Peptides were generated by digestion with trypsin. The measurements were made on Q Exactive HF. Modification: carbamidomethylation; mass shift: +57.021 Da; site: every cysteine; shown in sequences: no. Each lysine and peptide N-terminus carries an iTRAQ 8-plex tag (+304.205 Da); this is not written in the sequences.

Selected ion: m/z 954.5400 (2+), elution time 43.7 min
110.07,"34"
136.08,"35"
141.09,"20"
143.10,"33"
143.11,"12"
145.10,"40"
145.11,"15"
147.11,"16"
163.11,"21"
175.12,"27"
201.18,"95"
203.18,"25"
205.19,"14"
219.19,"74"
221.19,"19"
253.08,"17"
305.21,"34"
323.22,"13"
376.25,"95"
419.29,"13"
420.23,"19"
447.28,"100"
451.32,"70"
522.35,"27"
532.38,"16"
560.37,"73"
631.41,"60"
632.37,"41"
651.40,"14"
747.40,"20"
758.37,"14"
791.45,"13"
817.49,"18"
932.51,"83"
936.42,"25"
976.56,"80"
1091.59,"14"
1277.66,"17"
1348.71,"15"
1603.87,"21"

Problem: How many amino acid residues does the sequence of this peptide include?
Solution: The peptide has 12 residues.

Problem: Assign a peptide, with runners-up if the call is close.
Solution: AAIAWDPVEEAK
Est. probability: 99%

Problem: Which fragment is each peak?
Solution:
* 376.25 = b1
* 419.29 = a2
* 447.28 = b2
* 451.32 = y1
* 522.35 = y2
* 532.38 = a3
* 560.37 = b3
* 631.41 = b4
* 651.40 = y3
* 817.49 = b5
* 932.51 = b6
* 976.56 = y6
* 1091.59 = y7
* 1277.66 = y8
* 1348.71 = y9

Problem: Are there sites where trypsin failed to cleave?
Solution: None were missed.

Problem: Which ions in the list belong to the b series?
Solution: b1, b2, b3, b4, b5 and b6.

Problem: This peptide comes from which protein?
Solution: protein-tyrosine-phosphatase (C7M84_002575, A0A423TQH5), residues 475 to 486.